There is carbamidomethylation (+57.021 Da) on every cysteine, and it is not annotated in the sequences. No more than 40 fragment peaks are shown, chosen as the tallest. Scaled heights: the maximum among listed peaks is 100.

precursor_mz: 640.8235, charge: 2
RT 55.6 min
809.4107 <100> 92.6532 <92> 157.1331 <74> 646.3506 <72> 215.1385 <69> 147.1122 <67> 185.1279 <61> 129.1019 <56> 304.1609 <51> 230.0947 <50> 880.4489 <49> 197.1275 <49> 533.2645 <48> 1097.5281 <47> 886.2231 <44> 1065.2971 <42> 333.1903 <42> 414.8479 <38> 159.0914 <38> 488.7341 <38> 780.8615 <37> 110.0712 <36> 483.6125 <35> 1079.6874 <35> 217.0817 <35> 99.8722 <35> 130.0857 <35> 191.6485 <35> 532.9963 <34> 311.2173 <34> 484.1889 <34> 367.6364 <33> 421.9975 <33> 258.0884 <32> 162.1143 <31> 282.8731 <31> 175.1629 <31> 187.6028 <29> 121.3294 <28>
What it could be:
- ALSEAYLAETGR (prob. 90%)
Backbone bonds with an ion: 6 of 11
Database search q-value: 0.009
Protein: Annexin (anxa3b, A0A671W8I4)
Residues: 142-153
Species: Sparus aurata
Observed mass: 1279.632 Da
Residues the ladder does not order: A1-L2, S3-E4, A8-E9, T10-R12
Assignments: 157.1331 is a_2, 185.1279 is b_2, 333.1903 is y_3, 533.2645 is y_5, 646.3506 is y_6, 809.4107 is y_7, 880.4489 is y_8

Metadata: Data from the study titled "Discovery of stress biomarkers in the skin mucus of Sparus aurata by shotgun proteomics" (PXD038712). organism=Sparus aurata. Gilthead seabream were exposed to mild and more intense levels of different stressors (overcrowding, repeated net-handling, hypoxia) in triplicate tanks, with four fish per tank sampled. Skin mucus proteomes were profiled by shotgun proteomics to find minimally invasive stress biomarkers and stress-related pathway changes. The sample: material: skin mucus; treatment: hypoxia. Peptides were produced with trypsin as the protease. What were the spectra measured on? Q Exactive.